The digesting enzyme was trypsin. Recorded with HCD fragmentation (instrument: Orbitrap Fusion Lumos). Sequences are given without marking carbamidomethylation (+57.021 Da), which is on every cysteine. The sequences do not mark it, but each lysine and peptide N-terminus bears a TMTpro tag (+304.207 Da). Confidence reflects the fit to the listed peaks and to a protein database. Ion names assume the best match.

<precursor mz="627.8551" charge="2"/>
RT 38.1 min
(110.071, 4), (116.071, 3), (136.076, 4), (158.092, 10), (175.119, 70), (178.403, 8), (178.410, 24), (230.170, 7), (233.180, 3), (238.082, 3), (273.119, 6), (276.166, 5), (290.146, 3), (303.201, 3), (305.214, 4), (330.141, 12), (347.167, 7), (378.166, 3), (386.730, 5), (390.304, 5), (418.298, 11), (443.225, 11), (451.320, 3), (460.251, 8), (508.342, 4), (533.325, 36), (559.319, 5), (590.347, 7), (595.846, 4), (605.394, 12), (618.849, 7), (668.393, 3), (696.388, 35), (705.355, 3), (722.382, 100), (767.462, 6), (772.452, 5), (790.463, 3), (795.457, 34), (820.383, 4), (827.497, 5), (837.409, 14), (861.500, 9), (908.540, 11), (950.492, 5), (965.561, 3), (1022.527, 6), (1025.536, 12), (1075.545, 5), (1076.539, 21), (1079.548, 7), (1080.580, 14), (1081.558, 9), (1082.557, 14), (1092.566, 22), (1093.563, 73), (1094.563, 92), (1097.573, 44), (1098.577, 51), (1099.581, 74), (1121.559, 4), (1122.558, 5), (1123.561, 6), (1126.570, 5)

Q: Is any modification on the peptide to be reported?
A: No, nothing to report.

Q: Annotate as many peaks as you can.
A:
722.382 y6
175.119 y1
533.325 b2
696.388 b3
795.457 b4
1080.580 b7
837.409 y7
330.141 y3-NH3
443.225 y4-NH3
908.540 b5
418.298 b1
158.092 y1-NH3
460.251 y4
347.167 y3
618.849 precursor-H2O^2
273.119 y2-NH3
767.462 a4
390.304 a1
559.319 y5
305.214 cleaved tag
136.076 imm Y
820.383 y7-NH3
378.166 internal DYV
668.393 a3
965.561 b6
705.355 y6-NH3
290.146 y2

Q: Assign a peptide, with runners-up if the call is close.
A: LDYVLGDR
Certainty: 0.99

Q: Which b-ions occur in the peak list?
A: b1, b2, b3, b4, b5, b6 and b7.

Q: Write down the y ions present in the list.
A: y1, y2, y3, y4, y5, y6 and y7.

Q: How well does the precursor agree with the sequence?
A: The mass error is +1.3 ppm, as the calculated m/z is 627.8543.